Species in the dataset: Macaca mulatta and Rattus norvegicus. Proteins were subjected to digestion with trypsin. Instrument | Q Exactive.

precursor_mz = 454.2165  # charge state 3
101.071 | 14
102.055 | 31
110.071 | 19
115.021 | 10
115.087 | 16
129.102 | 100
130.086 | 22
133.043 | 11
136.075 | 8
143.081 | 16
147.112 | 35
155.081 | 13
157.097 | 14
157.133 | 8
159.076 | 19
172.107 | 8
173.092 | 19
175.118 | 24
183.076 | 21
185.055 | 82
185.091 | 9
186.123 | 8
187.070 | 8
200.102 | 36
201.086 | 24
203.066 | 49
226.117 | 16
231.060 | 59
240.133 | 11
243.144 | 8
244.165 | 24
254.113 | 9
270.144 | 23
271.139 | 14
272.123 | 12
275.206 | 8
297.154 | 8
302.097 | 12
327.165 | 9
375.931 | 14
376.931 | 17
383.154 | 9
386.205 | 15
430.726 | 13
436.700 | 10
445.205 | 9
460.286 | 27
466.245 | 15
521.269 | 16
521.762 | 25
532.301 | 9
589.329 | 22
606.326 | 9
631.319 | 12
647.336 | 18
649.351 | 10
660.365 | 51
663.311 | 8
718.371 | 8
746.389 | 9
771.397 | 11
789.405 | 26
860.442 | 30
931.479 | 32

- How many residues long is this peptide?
  13 residues long.

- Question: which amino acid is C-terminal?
  K = lysine.

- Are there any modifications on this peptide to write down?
  No, none.

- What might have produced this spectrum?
  DDAQAAEAEANKK
Probability correct: 99%

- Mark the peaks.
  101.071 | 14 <immonium Q>
102.055 | 31 <immonium E>
110.071 | 19 <?>
115.021 | 10 <?>
115.087 | 16 <?>
129.102 | 100 <y1-H2O>
130.086 | 22 <y1-NH3>
133.043 | 11 <?>
136.075 | 8 <?>
143.081 | 16 <?>
147.112 | 35 <y1>
155.081 | 13 <?>
157.097 | 14 <?>
157.133 | 8 <?>
159.076 | 19 <?>
172.107 | 8 <?>
173.092 | 19 <?>
175.118 | 24 <?>
183.076 | 21 <?>
185.055 | 82 <?>
185.091 | 9 <?>
186.123 | 8 <?>
187.070 | 8 <?>
200.102 | 36 <?>
201.086 | 24 <?>
203.066 | 49 <a2>
226.117 | 16 <?>
231.060 | 59 <b2>
240.133 | 11 <?>
243.144 | 8 <?>
244.165 | 24 <?>
254.113 | 9 <internal-AAE-H2O>
270.144 | 23 <?>
271.139 | 14 <internal-AQA>
272.123 | 12 <internal-AAE>
275.206 | 8 <y2>
297.154 | 8 <?>
302.097 | 12 <b3>
327.165 | 9 <?>
375.931 | 14 <?>
376.931 | 17 <?>
383.154 | 9 <?>
386.205 | 15 <y7-H2O++>
430.726 | 13 <y8++>
436.700 | 10 <?>
445.205 | 9 <?>
460.286 | 27 <y4>
466.245 | 15 <y9++>
521.269 | 16 <y10-H2O++>
521.762 | 25 <y10-NH3++>
532.301 | 9 <?>
589.329 | 22 <y5>
606.326 | 9 <?>
631.319 | 12 <?>
647.336 | 18 <?>
649.351 | 10 <?>
660.365 | 51 <y6>
663.311 | 8 <?>
718.371 | 8 <?>
746.389 | 9 <?>
771.397 | 11 <y7-H2O>
789.405 | 26 <y7>
860.442 | 30 <y8>
931.479 | 32 <y9>

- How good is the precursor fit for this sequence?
  The error is +0.8 ppm, given a calculated m/z of 454.2162.

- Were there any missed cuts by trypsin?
  1, on the C-terminal side of K12.